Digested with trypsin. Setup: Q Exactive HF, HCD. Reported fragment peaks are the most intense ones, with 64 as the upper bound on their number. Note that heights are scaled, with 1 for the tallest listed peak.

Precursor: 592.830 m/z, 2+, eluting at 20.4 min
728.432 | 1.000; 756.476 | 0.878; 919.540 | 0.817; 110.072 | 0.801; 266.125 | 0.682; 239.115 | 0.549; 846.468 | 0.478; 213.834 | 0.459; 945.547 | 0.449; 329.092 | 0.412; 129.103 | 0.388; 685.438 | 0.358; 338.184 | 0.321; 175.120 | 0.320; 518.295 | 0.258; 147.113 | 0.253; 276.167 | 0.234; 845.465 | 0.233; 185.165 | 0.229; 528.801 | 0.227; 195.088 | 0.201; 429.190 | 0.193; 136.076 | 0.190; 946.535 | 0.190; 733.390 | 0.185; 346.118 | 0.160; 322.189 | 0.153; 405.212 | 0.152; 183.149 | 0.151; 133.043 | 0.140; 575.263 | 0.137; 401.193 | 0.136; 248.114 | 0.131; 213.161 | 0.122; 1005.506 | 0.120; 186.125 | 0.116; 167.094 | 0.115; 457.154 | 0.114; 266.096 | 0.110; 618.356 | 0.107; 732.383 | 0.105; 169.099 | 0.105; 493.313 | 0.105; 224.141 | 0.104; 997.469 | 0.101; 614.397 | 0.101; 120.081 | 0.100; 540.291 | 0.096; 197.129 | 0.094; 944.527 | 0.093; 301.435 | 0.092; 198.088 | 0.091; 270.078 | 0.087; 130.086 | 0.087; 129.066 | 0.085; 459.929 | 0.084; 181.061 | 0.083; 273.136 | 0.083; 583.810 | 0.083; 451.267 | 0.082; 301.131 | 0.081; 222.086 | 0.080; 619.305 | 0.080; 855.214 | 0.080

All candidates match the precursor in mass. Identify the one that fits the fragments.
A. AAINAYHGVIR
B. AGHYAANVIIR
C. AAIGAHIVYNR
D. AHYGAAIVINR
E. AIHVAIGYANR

AGHYAANVIIR (B). Series b and y, matched ions: 1 for A, 9 for B, 1 for C, 5 for D and 2 for E.

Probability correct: 99%
Annotation: [(110.072, "immonium H"), (129.066, "b2"), (136.076, "immonium Y"), (175.120, "y1"), (248.114, "b3-H2O"), (266.125, "b3"), (401.193, "a4"), (429.190, "b4"), (528.801, "y9(2+)"), (614.397, "y5"), (685.438, "y6"), (756.476, "y7"), (919.540, "y8")]